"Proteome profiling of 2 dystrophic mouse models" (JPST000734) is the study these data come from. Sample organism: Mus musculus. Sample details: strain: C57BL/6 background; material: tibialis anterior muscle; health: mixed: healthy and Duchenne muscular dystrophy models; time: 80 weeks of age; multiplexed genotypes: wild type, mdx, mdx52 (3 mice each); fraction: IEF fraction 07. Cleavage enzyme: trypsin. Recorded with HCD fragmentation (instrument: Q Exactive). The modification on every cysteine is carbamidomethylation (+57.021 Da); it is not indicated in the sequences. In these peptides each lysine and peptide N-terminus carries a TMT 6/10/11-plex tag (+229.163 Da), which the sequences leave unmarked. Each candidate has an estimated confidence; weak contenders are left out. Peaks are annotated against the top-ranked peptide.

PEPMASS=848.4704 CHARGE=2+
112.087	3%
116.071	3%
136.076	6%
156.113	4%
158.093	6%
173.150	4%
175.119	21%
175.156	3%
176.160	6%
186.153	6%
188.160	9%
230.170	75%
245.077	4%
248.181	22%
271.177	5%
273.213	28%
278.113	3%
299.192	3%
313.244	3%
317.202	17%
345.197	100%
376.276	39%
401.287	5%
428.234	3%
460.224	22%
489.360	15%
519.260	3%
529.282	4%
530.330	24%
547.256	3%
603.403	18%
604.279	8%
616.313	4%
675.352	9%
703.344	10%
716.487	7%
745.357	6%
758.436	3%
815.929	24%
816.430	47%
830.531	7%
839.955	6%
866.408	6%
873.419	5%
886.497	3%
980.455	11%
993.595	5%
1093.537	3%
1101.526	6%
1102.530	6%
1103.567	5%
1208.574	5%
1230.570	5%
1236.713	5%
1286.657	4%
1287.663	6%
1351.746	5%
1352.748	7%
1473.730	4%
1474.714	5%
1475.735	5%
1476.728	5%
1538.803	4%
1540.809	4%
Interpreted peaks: y1 376.276; y2 489.360; y3 603.403; y4 716.487; y5 830.531; y6 993.595; y9 1236.713; y10 1351.746; b1 345.197; b2 460.224; b3 547.256; b4 604.279; b5 703.344; b6 866.408; b7 980.455; b8 1093.537; a1 317.202; a3 519.260; a5 675.352; precursor-NH3(2+) 839.955; int(YN) 278.113; imm Y 136.076; whole tag 230.170; y10 iso1 1352.748
Call: DDSGVYNINLK
Match confidence: very strong
Alternatives: none found
Modifications: only the fixed ones
Molecular formula: C69[13C]8H124N16[15N]2O24
Explained intensity: 55%
Cleavages seen: 10 of 10
Protein's organism: Mus musculus
Measured neutral mass: 1694.926 Da
Residues whose order the peaks leave open: none
Another precursor seems to contribute: DM(+15.99)TSEQLDEILR [z=2] - y1 175.119; y3 401.287; y4 530.330; y6 758.436; y7 886.497